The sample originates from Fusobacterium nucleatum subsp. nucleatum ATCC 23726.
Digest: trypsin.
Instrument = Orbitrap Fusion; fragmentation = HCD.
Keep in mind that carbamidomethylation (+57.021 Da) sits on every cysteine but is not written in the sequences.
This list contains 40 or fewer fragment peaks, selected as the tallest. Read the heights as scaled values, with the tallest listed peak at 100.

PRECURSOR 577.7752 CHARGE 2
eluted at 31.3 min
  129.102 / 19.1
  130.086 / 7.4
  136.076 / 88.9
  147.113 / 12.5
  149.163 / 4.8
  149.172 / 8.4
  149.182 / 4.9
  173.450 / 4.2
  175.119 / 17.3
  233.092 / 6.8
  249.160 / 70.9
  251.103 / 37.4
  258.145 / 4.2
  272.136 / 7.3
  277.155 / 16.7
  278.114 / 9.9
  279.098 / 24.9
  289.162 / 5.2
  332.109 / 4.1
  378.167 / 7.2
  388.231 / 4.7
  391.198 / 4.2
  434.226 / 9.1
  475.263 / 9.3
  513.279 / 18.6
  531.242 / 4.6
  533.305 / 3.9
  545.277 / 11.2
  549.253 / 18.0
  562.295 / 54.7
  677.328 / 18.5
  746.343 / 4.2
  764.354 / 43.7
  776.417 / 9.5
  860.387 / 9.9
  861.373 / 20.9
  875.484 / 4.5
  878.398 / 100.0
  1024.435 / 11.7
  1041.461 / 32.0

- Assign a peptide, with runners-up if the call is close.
  #1 IYNSDSSVNR, high, 99%

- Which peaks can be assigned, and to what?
  y1: 175.119
y2: 289.162
y3: 388.231
y4: 475.263
y5: 562.295
y6: 677.328
y7: 764.354
y8: 878.398
y9: 1041.461
b2: 277.155
b3: 391.198
y2-NH3: 272.136
y7-H2O: 746.343
y8-H2O: 860.387
y8-NH3: 861.373
y9-NH3: 1024.435
a2: 249.160
internal YN: 278.114
immonium Y: 136.076

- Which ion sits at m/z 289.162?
  The ion y2 accounts for m/z 289.162: the last 2 residues (NR), charge 1+.

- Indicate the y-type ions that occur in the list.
  y1, y2, y3, y4, y5, y6, y7, y8 and y9.